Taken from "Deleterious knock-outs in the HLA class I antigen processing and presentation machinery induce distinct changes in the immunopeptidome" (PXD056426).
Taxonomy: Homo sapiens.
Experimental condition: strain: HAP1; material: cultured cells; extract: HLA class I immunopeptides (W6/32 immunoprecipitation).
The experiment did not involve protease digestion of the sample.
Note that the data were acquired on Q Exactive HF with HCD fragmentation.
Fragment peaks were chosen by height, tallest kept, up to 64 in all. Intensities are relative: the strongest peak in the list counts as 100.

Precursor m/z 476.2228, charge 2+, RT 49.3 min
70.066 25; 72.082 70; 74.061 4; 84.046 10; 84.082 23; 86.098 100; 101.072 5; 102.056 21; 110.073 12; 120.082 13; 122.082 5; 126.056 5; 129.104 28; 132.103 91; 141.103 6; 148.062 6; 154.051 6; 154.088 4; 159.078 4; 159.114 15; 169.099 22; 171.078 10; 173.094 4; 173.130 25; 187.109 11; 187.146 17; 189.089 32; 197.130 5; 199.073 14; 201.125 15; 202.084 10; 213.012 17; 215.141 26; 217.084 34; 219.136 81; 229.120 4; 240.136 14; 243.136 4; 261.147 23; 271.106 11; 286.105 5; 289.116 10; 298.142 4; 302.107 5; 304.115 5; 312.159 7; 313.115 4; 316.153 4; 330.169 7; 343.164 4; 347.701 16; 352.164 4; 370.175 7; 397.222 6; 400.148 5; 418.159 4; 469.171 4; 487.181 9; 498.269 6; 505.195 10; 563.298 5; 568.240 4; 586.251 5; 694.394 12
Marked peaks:
imm L/I	86.098
y1	132.103
y2	219.136
imm V	72.082
b2	217.084
a2	189.089
internal-SV-18	169.099
imm E	102.056
internal-SV-28	159.114
y2-18	201.125
b2-18	199.073
internal-SV	187.109
internal-SNS-18	271.106
b5	505.195
internal-SN	202.084
internal-SNS	289.116
imm E-18	84.046
b5-18	487.181
y3-18	330.169
b4-18	400.148
b3-18	286.105
b3	304.115
b6-18	586.251
internal-SVE	316.153
internal-VE	229.120
internal-SVE-18	298.142
b4	418.159
Best match: SESNSVESL (confident)
Formula: C37H62N10O19 | Matched intensity: 62% | Cleavages seen: 6 of 8 | Protein match: Angio-associated migratory cell protein (AAMP, Q13685) | Protein positions: 315-323 | Taxon: Homo sapiens | Observed mass: 950.431 Da | Order taken from the database: S1-E2, V6-E7